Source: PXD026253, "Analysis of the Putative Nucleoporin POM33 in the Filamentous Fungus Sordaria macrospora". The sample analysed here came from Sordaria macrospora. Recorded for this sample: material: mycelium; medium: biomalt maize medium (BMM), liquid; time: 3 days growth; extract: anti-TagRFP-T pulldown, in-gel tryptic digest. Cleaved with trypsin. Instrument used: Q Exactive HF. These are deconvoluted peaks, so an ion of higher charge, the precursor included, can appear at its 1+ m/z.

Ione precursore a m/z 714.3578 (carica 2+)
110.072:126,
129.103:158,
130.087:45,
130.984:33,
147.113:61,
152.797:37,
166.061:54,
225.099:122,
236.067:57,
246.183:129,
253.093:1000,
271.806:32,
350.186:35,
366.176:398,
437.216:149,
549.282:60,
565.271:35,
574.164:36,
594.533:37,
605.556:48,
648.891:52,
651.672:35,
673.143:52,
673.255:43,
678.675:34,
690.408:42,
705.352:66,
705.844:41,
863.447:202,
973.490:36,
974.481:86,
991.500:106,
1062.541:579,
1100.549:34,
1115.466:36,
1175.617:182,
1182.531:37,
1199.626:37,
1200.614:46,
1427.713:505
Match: DHIAQGGSLTSDVK
Probability correct: 99%
Close rivals: nothing close
Theoretical neutral mass: 1426.7052 Da; Matched intensity: 84%; Cleavages seen: 7 of 13; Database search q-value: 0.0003; From protein: Transport protein USO1 (SMACR_09359, A0A8S8ZFR5); Location: 519-532; Taxon: Sordaria macrospora; Observed mass: 1426.701 Da; Residues whose order the peaks leave open: D1-H2, G6-L9, T10-D12
Marked peaks: 110.072 (imm(H)) | 129.103 (y1-18) | 130.087 (y1-17) | 147.113 (y1) | 225.099 (a2) | 246.183 (y2) | 253.093 (b2) | 366.176 (b3) | 437.216 (b4) | 549.282 (y5) | 565.271 (b5) | 705.352 (parent-18(2+)) | 705.844 (parent-17(2+)) | 863.447 (y9) | 973.490 (y10-18) | 974.481 (y10-17) | 991.500 (y10) | 1062.541 (y11) | 1175.617 (y12) | 1182.531 (b12) | 1427.713 (parent)